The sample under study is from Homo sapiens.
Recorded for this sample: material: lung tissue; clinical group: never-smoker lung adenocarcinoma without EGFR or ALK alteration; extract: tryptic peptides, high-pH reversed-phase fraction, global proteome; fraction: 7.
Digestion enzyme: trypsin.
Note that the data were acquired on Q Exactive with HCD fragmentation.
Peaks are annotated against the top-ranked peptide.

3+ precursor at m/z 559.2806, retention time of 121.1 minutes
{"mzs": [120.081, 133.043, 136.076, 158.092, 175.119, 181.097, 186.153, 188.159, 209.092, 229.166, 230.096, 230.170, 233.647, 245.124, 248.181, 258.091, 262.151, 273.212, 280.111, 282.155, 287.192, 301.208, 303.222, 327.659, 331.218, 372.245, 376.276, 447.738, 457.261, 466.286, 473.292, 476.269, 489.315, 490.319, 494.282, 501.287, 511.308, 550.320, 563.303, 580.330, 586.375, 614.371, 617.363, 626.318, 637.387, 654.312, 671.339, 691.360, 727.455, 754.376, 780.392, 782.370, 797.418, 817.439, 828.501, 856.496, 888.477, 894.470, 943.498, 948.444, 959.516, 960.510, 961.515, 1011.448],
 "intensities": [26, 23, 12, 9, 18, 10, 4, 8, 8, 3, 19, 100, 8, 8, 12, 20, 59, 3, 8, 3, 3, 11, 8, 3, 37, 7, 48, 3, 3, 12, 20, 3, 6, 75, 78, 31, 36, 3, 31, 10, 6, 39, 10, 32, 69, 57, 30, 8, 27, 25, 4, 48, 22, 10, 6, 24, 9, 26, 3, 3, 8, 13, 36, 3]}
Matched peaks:
- 376.276: y(1)
- 490.319: y(2)
- 637.387: y(3)
- 797.418: y(4)
- 894.470: y(5)
- 447.738: y(5)++
- 331.218: b(1)
- 494.282: b(2)
- 654.312: b(3)
- 782.370: b(4)
- 473.292: y(2)-NH3
- 780.392: y(4)-NH3
- 476.269: b(2)-H2O
- 303.222: a(1)
- 466.286: a(2)
- 626.318: a(3)
- 754.376: a(4)
- 230.096: internal PC(+57.02)-CO
- 258.091: internal PC(+57.02)
- 120.081: immonium F
- 133.043: immonium C(cam)
- 136.076: immonium Y
- 230.170: tag ion
First choice: (+229.16)-TYC(+57.02)QPC(+57.02)FNK(+229.16) - 99%
Mods: a TMT 6/10/11-plex tag on the N-terminus, carbamidomethylation on C3, carbamidomethylation on C6 and a TMT 6/10/11-plex tag on K9
Theoretical neutral mass: 1674.8264 Da
Precursor error: -3.8 ppm
Bond coverage: 8 of 8
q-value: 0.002
Protein match: Leupaxin (LPXN, O60711)
Organism: Homo sapiens
Measured neutral mass: 1674.820 Da